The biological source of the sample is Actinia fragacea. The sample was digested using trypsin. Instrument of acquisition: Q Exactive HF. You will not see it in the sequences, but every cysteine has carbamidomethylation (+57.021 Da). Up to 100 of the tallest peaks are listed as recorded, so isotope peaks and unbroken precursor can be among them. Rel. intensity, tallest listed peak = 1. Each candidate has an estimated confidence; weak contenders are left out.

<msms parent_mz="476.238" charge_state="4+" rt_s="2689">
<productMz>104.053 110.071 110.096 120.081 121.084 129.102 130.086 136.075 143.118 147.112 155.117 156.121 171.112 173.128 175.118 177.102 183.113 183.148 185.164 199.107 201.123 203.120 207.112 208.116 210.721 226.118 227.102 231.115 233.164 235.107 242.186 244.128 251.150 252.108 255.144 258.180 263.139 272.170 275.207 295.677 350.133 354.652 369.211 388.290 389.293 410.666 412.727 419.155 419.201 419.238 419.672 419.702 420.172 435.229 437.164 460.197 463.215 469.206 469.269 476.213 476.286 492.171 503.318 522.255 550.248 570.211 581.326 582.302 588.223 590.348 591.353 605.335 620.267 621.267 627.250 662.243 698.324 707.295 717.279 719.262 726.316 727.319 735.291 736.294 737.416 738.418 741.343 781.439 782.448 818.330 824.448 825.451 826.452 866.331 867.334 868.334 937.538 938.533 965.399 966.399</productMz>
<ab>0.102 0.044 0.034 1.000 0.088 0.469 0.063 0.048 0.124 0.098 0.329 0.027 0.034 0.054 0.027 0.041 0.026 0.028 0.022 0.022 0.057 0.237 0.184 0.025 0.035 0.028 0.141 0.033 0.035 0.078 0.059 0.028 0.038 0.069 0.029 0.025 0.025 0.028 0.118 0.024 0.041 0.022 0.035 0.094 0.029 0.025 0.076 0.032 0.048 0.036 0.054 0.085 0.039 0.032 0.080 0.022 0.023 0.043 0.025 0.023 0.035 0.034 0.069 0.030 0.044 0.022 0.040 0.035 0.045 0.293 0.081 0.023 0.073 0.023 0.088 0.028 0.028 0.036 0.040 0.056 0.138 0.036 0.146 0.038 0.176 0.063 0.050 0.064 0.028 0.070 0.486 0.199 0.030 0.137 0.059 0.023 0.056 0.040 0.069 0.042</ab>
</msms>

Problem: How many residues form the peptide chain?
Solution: It contains 17 residues.

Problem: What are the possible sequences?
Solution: VMDKDGDGFISFSDLKK
How sure: 0.99
Also possible: none

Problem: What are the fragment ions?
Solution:
147.112: y1
275.207: y2
388.290: y3
503.318: y4
590.348: y5
295.677: y5(2+)
737.416: y6
369.211: y6(2+)
824.448: y7
412.727: y7(2+)
937.538: y8
469.269: y8(2+)
231.115: b2
818.330: b8
965.399: b9
129.102: y1-18
130.086: y1-17
258.180: y2-17
203.120: a2
173.128: int. IS-28
183.113: int. IS-18
201.123: int. IS
207.112: int. SF-28
235.107: int. SF
242.186: int. LK
244.128: int. DK
350.133: int. FSD
437.164: int. SFSD
463.215: int. FSDL
104.053: immonium M
120.081: immonium F
121.084: immonium F+i
208.116: int. SF-28+i
389.293: y3+i
591.353: y5+i
738.418: y6+i
825.451: y7+i
826.452: y7+2i
966.399: b9+i